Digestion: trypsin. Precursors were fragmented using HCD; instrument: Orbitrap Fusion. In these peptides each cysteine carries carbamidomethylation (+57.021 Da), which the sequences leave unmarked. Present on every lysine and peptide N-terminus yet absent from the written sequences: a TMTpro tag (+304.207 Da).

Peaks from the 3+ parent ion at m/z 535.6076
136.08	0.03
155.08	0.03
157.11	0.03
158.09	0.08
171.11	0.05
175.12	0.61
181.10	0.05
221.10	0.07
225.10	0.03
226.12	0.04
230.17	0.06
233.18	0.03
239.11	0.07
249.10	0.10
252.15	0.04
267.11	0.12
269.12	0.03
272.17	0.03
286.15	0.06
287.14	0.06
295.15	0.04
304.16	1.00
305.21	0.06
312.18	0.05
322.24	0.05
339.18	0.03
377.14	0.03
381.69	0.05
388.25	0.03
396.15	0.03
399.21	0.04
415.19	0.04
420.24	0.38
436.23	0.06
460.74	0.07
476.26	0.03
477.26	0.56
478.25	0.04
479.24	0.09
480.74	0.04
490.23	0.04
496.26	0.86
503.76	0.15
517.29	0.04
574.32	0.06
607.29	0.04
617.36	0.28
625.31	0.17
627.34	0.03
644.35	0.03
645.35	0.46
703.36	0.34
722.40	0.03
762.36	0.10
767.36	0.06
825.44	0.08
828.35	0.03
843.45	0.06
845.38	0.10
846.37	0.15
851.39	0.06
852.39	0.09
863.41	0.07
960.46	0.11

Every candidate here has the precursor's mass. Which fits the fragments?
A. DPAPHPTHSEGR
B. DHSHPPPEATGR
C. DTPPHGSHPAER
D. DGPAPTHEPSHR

Best fit: D
The b and y ions that match come to 4 for A, 2 for B, 3 for C and 15 for D.

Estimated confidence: 99%
Fragment annotation: 155.08 internal GP; 157.11 y1-H2O; 158.09 y1-NH3; 175.12 y1; 221.10 internal TH-H2O; 225.10 internal SH; 226.12 internal GPA; 239.11 internal TH; 249.10 internal HE-H2O; 267.11 internal HE; 295.15 y2-NH3; 305.21 cleaved tag; 312.18 y2; 381.69 y6²⁺; 399.21 y3; 420.24 b1; 477.26 b2; 478.25 y4-H2O; 479.24 y4-NH3; 480.74 y8²⁺; 496.26 y4; 574.32 b3; 607.29 y5-H2O; 617.36 a4; 625.31 y5; 627.34 b4-H2O; 645.35 b4; 762.36 y6; 825.44 b6-H2O; 843.45 b6; 863.41 y7; 960.46 y8